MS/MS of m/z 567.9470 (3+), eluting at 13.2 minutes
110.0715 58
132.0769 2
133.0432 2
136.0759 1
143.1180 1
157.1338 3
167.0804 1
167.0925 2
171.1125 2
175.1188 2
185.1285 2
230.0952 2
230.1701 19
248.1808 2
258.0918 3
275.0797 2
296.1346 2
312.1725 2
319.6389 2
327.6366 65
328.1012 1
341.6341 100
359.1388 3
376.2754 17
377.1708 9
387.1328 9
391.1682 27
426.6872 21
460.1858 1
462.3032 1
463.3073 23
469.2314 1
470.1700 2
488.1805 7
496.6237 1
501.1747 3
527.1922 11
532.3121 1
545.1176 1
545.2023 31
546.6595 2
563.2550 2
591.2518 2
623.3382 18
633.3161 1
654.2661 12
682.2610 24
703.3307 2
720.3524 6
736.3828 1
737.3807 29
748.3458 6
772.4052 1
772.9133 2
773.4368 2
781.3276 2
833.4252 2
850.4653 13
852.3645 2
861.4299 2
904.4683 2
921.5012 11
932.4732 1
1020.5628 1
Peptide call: (tmt)-C(cam)FTVLAC(cam)SFPDR (80%); else none of these (20%)
Neutral mass: 1700.819 Da
Marked peaks:
133.0432  immonium C(cam)
175.1188  y1
230.1701  tag ion
391.1682  y6^2
426.6872  y7^2
737.3807  b4
781.3276  y6
850.4653  b5
852.3645  y7
921.5012  b6

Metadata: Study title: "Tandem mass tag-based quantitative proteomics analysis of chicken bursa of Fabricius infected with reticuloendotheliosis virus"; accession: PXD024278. Sample species: Gallus gallus. The sample: strain: specific-pathogen-free chicken; material: bursa of Fabricius; fraction: 5. Digested with trypsin. How were the spectra acquired? On Q Exactive Plus, using HCD.